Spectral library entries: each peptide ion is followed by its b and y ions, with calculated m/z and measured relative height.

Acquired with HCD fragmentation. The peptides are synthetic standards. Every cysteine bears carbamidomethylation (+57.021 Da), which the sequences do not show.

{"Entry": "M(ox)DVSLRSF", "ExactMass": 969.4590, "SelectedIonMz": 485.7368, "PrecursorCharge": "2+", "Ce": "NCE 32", "mz": [166.0863,253.1183,263.0696,362.1380,409.2194,522.3035,609.3355,708.4039,805.3873,823.4308], "rel": [22,4,22,14,11,16,100,35,15,22], "assignment": ["y1","y2","b2","b3","y3","y4","y5","y6","b7","y7"]}

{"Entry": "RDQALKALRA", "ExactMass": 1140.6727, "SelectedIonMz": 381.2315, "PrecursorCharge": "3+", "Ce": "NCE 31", "mz": [200.6006,236.1192,246.1561,272.1353,279.6897,336.2318,359.2401,392.2272,400.1939,430.2773,435.7796,471.2310,493.2931,558.3722,584.3151,671.4563,712.4100,742.4934], "rel": [7,3,4,17,8,2,34,4,43,100,3,77,2,69,34,9,2,2], "assignment": ["b3++","b4++","y2","b2","y5++","y6++","y3","b7++","b3","y4","y8++","b4","y9++","y5","b5","y6","b6","y7"]}

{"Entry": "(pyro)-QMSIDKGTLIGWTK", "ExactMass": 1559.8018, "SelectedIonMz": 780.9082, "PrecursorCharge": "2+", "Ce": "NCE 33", "mz": [147.1128,243.0798,248.1605,330.1118,434.2398,443.1959,491.2613,502.3004,558.2228,559.8138,604.3453,616.3559,659.8719,686.3178,717.4294,743.3392,818.4771,844.3869,875.4985,957.4710,1003.5935,1070.5551,1118.6205,1127.5765,1231.7045,1313.6559,1318.7366], "rel": [39,6,100,22,24,18,91,31,9,24,36,6,14,3,17,14,13,17,96,16,31,9,53,13,2,4,3], "assignment": ["y1","b2","y2","b3","y3","b4","y4","y9++","b5","y10++","y5","y11++","y12++","b6","y6","b7","y7","b8","y8","b9","y9","b10","y10","b11","y11","b12","y12"]}

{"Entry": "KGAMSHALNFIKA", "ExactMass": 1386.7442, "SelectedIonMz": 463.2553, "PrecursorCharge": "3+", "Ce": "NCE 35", "mz": [218.1499,306.6497,331.2340,342.1683,388.2013,398.7104,455.7318,475.2333,478.3024,500.7823,529.2660,592.3453,612.2922,630.3319,683.3293,705.4294,776.4665,796.4134,910.4564,1057.5248], "rel": [68,41,7,27,2,18,100,9,5,2,36,7,11,11,11,7,7,7,9,7], "assignment": ["y2","b6++","y3","b7++","b4","b8++","b9++","b5","y4","y9++","b10++","y5","b6","y12++","b7","y6","y7","b8","b9","b10"]}

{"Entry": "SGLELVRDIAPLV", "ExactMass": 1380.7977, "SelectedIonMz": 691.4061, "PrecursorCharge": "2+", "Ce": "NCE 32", "mz": [118.0863,231.1703,258.1448,328.2231,387.1874,399.2602,435.7376,492.2797,500.2715,527.7982,576.3246,755.4410,783.4723,870.4680,882.5407,983.5520,995.6248,1054.5891,1124.6674,1264.7260], "rel": [2,10,5,51,5,7,4,2,2,3,6,3,6,14,9,16,7,100,6,5], "assignment": ["y1","y2","b3","y3","b4","y4","b8++","b9++","b5","b10++","b11++","b7","y7","b8","y8","b9","y9","b10","y10","b12"]}

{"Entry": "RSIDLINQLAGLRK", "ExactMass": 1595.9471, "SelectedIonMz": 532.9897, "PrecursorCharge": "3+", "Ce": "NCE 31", "mz": [272.6819,293.1714,303.2139,329.2239,349.7134,393.2532,406.7349,450.2747,470.7642,472.2514,473.3195,506.8167,527.3062,544.3566,585.3355,657.4406,698.4196,725.9281,785.4992,812.4625,899.5421,940.5211], "rel": [7,2,2,7,11,3,11,10,16,39,33,2,21,97,100,42,65,3,18,24,21,26], "assignment": ["y5++","b5++","y2","y6++","b6++","y7++","b7++","y8++","b8++","b4","y4","y9++","b9++","y5","b5","y6","b6","b13++","y7","b7","y8","b8"]}

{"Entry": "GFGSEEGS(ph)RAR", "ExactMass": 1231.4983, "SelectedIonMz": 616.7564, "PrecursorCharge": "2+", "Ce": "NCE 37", "mz": [175.1190,205.0972,246.1561,262.1186,349.1506,402.2572,478.1932], "rel": [100,43,15,25,5,6,3], "assignment": ["y1","b2","y2","b3","b4","y3","b5"]}

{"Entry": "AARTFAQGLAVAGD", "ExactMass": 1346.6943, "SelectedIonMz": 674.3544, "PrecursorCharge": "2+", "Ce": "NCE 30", "mz": [134.0448,191.0663,262.1034,361.1718,373.7008,400.2303,402.2116,432.2089,458.7536,494.2722,543.8063,547.2987,579.3250,602.3144,618.3358,746.3944,803.4158,916.4999,987.5370,1086.6055,1157.6426], "rel": [18,27,36,12,4,2,28,5,66,64,6,5,2,2,10,19,39,34,100,40,4], "assignment": ["y1","y2","y3","y4","b7++","b4","b8++","y5","b9++","b10++","b11++","b5","b12++","y7","b6","b7","b8","b9","b10","b11","b12"]}

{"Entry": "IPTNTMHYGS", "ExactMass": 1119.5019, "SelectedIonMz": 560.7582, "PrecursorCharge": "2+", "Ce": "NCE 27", "mz": [106.0499,211.1441,326.1347,398.1945,463.1936,479.7262,504.2162,508.2369,594.2341,658.3229,695.2817,795.3818,809.3246,910.3723,1007.4251], "rel": [3,6,6,8,5,6,100,7,2,2,4,9,11,22,21], "assignment": ["y1","b2","y3","b7++","y4","b8++","y9++","b9++","y5","b6","y6","b7","y7","y8","y9"]}

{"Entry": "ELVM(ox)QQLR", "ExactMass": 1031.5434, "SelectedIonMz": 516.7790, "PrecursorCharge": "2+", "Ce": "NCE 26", "mz": [175.1190,243.1339,288.2030,342.2024,346.1814,395.7156,416.2616,452.2577,489.2378,544.3202,691.3556,790.4240,858.4390], "rel": [25,40,24,8,48,80,31,9,3,81,100,55,1], "assignment": ["y1","b2","y2","b3","y5++","y6++","y3","y7++","b4","y4","y5","y6","b7"]}

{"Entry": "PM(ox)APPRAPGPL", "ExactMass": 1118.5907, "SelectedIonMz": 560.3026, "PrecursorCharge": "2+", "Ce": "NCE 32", "mz": [132.1019,229.1547,245.0954,316.1326,383.2289,402.7400,454.2660,494.7553,511.7762,707.4199,737.3763,804.4727,875.5098,891.4506,988.5033,1022.5452], "rel": [18,22,60,34,6,21,4,5,5,17,6,100,90,16,6,12], "assignment": ["y1","y2","b2","b3","y4","y8++","y5","b10++","y10++","y7","b7","y8","y9","b9","b10","y10"]}

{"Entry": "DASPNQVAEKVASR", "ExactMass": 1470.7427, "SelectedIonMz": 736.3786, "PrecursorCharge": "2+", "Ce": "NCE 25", "mz": [175.1190,187.0713,262.1510,274.1034,333.1881,432.2565,551.3042,560.3515,599.8306,613.2576,643.3466,678.8651,689.3940,712.3260,760.4312,859.4996,912.4058,987.5582,1101.6011,1139.5691,1198.6538], "rel": [2,3,2,3,5,3,2,5,100,3,35,30,4,5,17,10,2,5,3,4,9], "assignment": ["y1","b2","y2","b3","y3","y4","y10++","y5","y11++","b6","y12++","y13++","y6","b7","y7","y8","b9","y9","y10","b11","y11"]}

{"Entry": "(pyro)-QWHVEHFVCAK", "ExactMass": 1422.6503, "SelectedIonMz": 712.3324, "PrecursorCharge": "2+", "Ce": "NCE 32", "mz": [147.1128,218.1499,298.1186,378.1806,381.1918,400.6774,435.1775,474.2116,477.2490,495.2473,523.7458,534.2460,563.7767,603.7611,624.3174,639.2797,656.8164,663.2885,761.3763,800.3475,890.4189,947.4158,989.4873,1046.4843,1126.5463,1206.5149,1277.5520], "rel": [43,25,2,58,2,9,100,21,22,4,12,30,29,13,21,2,1,32,28,29,38,19,21,15,2,5,4], "assignment": ["y1","y2","b2","y3","y6++","b6++","b3","b7++","y4","y8++","b8++","b4","y9++","b9++","y5","b10++","y10++","b5","y6","b6","y7","b7","y8","b8","y9","b9","b10"]}

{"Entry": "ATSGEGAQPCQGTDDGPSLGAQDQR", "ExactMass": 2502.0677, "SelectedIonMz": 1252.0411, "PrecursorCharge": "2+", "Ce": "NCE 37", "mz": [173.0921,175.1190,303.1775,317.1456,418.2045,446.1881,503.2096,546.2631,574.2467,617.3002,674.3217,702.3053,787.4057,874.4377,901.3922,959.3887,971.4905,1028.5120,1143.5389,1258.5658,1359.6135,1416.6350,1544.6936,1704.7242,1801.7770], "rel": [3,12,100,2,11,5,6,16,10,9,50,6,13,5,3,1,18,99,22,8,5,16,3,2,17], "assignment": ["b2","y1","y2","b4","y3","b5","b6","y4","b7","y5","y6","b8","y7","y8","y17++","b10","y9","y10","y11","y12","y13","y14","y15","y16","y17"]}